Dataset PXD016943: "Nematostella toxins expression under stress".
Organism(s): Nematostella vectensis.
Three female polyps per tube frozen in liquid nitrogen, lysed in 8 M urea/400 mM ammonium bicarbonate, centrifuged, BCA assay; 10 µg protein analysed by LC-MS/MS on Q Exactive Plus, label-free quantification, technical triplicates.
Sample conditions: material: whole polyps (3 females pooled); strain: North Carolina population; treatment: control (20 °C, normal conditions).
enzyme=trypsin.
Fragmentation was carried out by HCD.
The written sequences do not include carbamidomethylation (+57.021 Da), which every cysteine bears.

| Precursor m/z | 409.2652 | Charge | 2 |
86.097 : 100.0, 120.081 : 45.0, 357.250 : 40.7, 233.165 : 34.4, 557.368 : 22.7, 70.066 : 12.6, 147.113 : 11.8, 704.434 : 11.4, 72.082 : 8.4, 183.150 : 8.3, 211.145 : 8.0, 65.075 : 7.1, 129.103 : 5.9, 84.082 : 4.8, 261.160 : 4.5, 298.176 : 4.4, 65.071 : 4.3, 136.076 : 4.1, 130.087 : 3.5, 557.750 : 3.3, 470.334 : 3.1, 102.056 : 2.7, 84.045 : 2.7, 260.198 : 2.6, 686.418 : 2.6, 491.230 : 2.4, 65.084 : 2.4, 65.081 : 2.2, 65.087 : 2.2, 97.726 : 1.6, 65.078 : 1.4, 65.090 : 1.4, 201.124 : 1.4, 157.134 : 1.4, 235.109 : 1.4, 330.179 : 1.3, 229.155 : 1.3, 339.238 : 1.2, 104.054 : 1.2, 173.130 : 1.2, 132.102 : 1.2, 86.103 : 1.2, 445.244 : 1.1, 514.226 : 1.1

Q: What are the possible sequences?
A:
#1 LFSLPIK (prob. 99%)

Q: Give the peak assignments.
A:
immonium P	70.07
immonium K-NH3	84.08
immonium L/I	86.10
immonium F	120.08
y1-H2O	129.10
y1-NH3	130.09
y1	147.11
internal SL-CO	173.13
internal LP-CO	183.15
internal SL	201.12
internal LP	211.15
a2	233.17
internal FS	235.11
y2	260.20
b2	261.16
internal SLP	298.18
b3-H2O	330.18
y3-H2O	339.24
y3	357.25
internal FSLP	445.24
y4	470.33
y5	557.37
y6-H2O	686.42
y6	704.43

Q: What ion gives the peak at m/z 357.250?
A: Ion: y3. m/z: 357.250. Corresponds to the last 3 residues (PIK), charge 1+.

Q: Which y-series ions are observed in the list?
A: y1, y2, y3, y4, y5 and y6.

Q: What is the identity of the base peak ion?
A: The signal at m/z 86.097 is annotated immonium L/I: the immonium ion of leucine or isoleucine.